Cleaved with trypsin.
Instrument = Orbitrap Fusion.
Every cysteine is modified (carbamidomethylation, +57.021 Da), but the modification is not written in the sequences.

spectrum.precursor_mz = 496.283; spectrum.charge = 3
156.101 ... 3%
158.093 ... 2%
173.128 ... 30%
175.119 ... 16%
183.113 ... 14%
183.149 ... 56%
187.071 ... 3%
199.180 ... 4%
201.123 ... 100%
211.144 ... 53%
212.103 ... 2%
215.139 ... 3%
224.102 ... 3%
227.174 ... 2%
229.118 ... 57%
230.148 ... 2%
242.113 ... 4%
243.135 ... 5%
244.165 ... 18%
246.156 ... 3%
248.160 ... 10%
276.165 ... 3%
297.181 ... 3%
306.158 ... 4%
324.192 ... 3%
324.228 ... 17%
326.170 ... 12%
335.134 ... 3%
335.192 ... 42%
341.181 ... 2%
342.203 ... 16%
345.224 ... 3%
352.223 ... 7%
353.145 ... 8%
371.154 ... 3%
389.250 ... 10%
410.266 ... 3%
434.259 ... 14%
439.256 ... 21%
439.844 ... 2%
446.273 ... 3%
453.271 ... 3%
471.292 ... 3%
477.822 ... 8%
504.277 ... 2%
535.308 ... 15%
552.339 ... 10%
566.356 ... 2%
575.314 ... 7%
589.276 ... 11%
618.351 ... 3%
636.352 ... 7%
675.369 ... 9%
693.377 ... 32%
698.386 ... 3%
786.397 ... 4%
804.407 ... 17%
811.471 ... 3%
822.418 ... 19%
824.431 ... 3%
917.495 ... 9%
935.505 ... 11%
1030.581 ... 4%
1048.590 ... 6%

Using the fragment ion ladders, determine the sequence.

Taking the precursor at m/z 496.283 with its charge of 3+, we get a neutral mass of 1485.827 Da.

y ions read from the C-terminal end; the starting point is water plus a proton (19.018):
y2 248.160: +229.142 = a mass that would fit K + T
y3 335.192: +87.032 = S
y4 434.259: +99.067 = V
y5 535.308: +101.049 = T
y6 636.352: +101.044 = T
y7 693.377: +57.025 = G
y8 822.418: +129.041 = E
y9 935.505: +113.087 = L/I
y10 1048.590: +113.085 = L/I
Gap from the last y ion to MH+: 438.24 = a gap of unknown composition

b ladder, starting at 1.007 for a proton, read from the N-terminus:
b2 229.118: +228.111 = a mass that would fit D + L/I, or E + V, or M + P
b3 342.203: +113.085 = L/I
b4 439.256: +97.053 = P
b5 552.339: +113.083 = L/I

Putting the steps together: [228.111 Da]LPLLEGTTVS[229.142 Da]. This is not a full sequence. L = Leu or Ile.

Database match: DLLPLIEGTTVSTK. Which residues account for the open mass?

228.111 Da is DL, whose residues add up to 228.111.
229.142 Da is TK, whose residues add up to 229.143.
Calculated mass 1485.829 Da; observed 1485.827 Da.

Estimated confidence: very strong, 99%
Interpreted peaks: 248.160 is y2; 335.192 is y3; 434.259 is y4; 535.308 is y5; 636.352 is y6; 693.377 is y7; 822.418 is y8; 935.505 is y9; 1048.590 is y10; 229.118 is b2; 342.203 is b3; 439.256 is b4; 552.339 is b5; 230.148 is y2-H2O; 618.351 is y6-H2O; 675.369 is y7-H2O; 804.407 is y8-H2O; 917.495 is y9-H2O; 1030.581 is y10-H2O; 324.192 is b3-H2O; 201.123 is a2; 183.149 is LP-CO internal; 187.071 is EG internal; 199.180 is LL-CO internal; 211.144 is LP internal; 215.139 is IE-CO internal; 227.174 is LL internal; 243.135 is IE internal; 324.228 is LLP internal; 453.271 is PLIE internal